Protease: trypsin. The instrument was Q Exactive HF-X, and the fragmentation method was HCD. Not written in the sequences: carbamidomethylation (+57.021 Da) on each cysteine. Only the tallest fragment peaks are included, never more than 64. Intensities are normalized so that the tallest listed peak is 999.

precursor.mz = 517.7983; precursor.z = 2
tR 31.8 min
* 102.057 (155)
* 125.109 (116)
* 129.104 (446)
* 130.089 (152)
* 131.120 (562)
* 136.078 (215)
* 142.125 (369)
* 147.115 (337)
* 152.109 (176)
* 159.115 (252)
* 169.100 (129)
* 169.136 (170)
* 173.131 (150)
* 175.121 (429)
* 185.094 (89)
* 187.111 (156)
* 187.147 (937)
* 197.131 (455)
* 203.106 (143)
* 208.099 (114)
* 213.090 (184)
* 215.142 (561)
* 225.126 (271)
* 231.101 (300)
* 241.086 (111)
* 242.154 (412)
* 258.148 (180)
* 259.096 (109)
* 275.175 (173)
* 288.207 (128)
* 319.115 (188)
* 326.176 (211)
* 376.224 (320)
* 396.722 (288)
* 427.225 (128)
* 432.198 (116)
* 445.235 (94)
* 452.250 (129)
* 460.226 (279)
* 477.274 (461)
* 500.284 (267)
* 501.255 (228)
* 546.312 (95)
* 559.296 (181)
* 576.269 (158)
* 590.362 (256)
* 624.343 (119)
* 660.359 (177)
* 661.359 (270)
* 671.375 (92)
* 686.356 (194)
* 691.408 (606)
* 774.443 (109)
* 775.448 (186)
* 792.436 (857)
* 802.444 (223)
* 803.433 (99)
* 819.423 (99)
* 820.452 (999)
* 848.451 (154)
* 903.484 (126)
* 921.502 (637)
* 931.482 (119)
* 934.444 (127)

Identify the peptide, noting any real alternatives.
LTETLTTQK
Probability: 99%
Other candidates: none

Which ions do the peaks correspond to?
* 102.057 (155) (imm E)
* 125.109 (116) (?)
* 129.104 (446) (y1-H2O+)
* 130.089 (152) (y1-NH3+)
* 131.120 (562) (?)
* 136.078 (215) (?)
* 142.125 (369) (?)
* 147.115 (337) (y1+)
* 152.109 (176) (?)
* 159.115 (252) (?)
* 169.100 (129) (?)
* 169.136 (170) (?)
* 173.131 (150) (?)
* 175.121 (429) (?)
* 185.094 (89) (int TT-H2O)
* 187.111 (156) (?)
* 187.147 (937) (a2+)
* 197.131 (455) (b2-H2O+)
* 203.106 (143) (int TT)
* 208.099 (114) (?)
* 213.090 (184) (int TE-H2O)
* 215.142 (561) (b2+)
* 225.126 (271) (?)
* 231.101 (300) (int TE)
* 241.086 (111) (?)
* 242.154 (412) (?)
* 258.148 (180) (y2-NH3+)
* 259.096 (109) (?)
* 275.175 (173) (y2+)
* 288.207 (128) (?)
* 319.115 (188) (?)
* 326.176 (211) (b3-H2O+)
* 376.224 (320) (y3+)
* 396.722 (288) (?)
* 427.225 (128) (b4-H2O+)
* 432.198 (116) (?)
* 445.235 (94) (b4+)
* 452.250 (129) (y8-H2O++)
* 460.226 (279) (?)
* 477.274 (461) (y4+)
* 500.284 (267) (?)
* 501.255 (228) (?)
* 546.312 (95) (?)
* 559.296 (181) (?)
* 576.269 (158) (?)
* 590.362 (256) (y5+)
* 624.343 (119) (?)
* 660.359 (177) (?)
* 661.359 (270) (?)
* 671.375 (92) (?)
* 686.356 (194) (?)
* 691.408 (606) (y6+)
* 774.443 (109) (?)
* 775.448 (186) (?)
* 792.436 (857) (?)
* 802.444 (223) (y7-H2O+)
* 803.433 (99) (y7-NH3+)
* 819.423 (99) (?)
* 820.452 (999) (y7+)
* 848.451 (154) (?)
* 903.484 (126) (y8-H2O+)
* 921.502 (637) (y8+)
* 931.482 (119) (?)
* 934.444 (127) (?)

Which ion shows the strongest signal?
The annotation at m/z 820.452 is y7+, which stands for the last 7 residues (ETLTTQK), charge 1+.

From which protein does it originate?
serine-type D-Ala-D-Ala carboxypeptidase (dacA, A0A2X0SB16, Brochothrix thermosphacta), residues 334 to 342 (shared; other genes: 1).

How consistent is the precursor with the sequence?
The calculated m/z comes out at 517.7900, for an error of +15.9 ppm.

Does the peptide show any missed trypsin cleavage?
Count: 0.